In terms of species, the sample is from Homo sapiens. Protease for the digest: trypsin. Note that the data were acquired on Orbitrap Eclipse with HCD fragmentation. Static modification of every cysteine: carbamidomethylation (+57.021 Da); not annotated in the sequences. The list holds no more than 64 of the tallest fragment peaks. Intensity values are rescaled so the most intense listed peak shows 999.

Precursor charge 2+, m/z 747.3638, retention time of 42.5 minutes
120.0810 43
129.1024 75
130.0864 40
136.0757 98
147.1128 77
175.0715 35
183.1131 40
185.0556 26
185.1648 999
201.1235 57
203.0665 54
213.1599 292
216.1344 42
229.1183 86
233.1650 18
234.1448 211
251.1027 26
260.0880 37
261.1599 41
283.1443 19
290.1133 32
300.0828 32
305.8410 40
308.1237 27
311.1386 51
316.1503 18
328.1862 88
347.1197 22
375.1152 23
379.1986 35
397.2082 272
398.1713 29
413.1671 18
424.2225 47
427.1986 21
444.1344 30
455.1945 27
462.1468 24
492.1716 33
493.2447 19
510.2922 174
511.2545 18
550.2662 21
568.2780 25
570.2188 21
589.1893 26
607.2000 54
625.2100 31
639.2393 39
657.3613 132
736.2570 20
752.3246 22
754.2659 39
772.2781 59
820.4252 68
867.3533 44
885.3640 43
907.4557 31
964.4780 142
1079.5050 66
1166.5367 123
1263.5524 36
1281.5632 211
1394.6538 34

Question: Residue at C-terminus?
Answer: Lysine, written K.

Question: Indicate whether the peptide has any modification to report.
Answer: Modifications to report: none.

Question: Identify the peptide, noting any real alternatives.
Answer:
1. VLDSDGSYFIYSK (0.99)

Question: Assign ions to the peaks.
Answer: imm F (120.0810), y1-H2O (129.1024), y1-NH3 (130.0864), imm Y (136.0757), y1 (147.1128), internal DS-CO (175.0715), internal DS-H2O (185.0556), a2 (185.1648), internal LD-CO (201.1235), internal DS (203.0665), b2 (213.1599), y2-H2O (216.1344), internal LD (229.1183), internal FI-CO (233.1650), y2 (234.1448), internal SY (251.1027), internal SDG (260.0880), internal FI (261.1599), internal YF-CO (283.1443), internal GSY-H2O (290.1133), internal GSY (308.1237), internal YF (311.1386), internal LDS (316.1503), b3 (328.1862), internal SDGS (347.1197), internal DSDG (375.1152), y3-H2O (379.1986), y3 (397.2082), internal SYF (398.1713), internal YFI (424.2225), internal GSYF (455.1945), y4 (510.2922), internal SYFI (511.2545), y5 (657.3613), y6 (820.4252), y7 (907.4557), y8 (964.4780), y9 (1079.5050), y10 (1166.5367), y11-H2O (1263.5524), y11 (1281.5632), y12 (1394.6538)

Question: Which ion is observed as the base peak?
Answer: You are looking at a2 at m/z 185.1648, which corresponds to the first 2 residues (VL), charge 1+, minus CO.

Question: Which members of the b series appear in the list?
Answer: b2 and b3.